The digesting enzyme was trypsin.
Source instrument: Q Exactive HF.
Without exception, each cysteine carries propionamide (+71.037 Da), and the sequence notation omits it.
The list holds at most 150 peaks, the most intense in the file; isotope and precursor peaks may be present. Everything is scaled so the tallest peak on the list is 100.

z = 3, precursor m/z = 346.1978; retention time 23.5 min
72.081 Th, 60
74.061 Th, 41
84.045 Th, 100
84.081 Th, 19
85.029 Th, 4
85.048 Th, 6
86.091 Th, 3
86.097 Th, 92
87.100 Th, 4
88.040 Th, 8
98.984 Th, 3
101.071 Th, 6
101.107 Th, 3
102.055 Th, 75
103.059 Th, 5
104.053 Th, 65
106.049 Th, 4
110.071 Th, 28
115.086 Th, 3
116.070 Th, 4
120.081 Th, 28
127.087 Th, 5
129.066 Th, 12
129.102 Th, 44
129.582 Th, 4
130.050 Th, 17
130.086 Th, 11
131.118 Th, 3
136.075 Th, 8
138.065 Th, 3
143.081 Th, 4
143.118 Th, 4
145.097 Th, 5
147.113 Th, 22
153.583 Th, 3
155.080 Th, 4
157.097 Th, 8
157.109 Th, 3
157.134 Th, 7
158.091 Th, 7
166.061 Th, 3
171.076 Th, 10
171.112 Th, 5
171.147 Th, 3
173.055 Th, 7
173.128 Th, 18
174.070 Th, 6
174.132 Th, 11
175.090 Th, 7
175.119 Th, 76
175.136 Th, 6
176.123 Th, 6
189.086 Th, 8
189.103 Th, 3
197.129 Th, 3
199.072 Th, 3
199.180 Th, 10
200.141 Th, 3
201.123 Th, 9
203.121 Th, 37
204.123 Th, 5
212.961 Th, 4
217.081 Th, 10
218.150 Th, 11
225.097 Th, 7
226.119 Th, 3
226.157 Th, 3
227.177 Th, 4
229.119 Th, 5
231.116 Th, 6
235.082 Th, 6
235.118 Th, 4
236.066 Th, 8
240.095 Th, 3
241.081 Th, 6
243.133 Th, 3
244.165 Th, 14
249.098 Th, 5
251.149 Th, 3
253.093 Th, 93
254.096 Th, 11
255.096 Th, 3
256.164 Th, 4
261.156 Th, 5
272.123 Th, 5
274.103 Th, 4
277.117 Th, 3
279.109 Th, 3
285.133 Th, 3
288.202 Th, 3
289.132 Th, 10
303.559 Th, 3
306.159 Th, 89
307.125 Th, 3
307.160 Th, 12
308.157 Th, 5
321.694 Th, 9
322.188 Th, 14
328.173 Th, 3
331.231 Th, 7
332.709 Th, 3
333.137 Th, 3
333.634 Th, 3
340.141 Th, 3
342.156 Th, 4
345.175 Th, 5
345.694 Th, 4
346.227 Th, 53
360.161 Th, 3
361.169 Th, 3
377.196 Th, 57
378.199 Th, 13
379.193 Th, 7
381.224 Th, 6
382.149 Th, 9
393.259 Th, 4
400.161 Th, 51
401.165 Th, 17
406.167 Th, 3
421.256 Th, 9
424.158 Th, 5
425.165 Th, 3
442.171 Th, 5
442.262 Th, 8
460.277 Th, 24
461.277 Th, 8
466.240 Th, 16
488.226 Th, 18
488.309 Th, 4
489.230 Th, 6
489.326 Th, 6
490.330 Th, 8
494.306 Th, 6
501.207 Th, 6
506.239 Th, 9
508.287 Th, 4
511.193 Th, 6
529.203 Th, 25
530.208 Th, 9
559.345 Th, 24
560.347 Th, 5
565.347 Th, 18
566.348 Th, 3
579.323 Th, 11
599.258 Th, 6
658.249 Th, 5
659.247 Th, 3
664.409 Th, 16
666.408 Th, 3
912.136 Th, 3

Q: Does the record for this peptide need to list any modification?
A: None.

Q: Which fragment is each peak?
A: 147.11 y_1; 74.06 y_1²⁺; 244.17 y_2; 381.22 y_3; 494.31 y_4; 565.35 y_5; 664.41 y_6; 332.71 y_6²⁺; 217.08 b_2; 274.10 b_3; 129.10 y_1-H2O; 130.09 y_1-NH3; 226.16 y_2-H2O; 199.07 b_2-H2O; 189.09 a_2; 256.16 int(GVV); 272.12 int(DGV); 322.19 int(AIH); 421.26 int(VAIH); 72.08 immonium V; 84.08 immonium K-NH3; 86.10 immonium L/I; 88.04 immonium D; 101.11 immonium K; 110.07 immonium H; 87.10 immonium L/I+i; 566.35 y_5+i

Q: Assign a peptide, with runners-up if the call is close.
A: TDGVVAIHPK
Chance of being right: 0.99

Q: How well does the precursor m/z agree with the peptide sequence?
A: With a calculated m/z of 346.1977, the error comes to +0.3 ppm.

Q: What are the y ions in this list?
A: y1, y2, y3, y4, y5 and y6.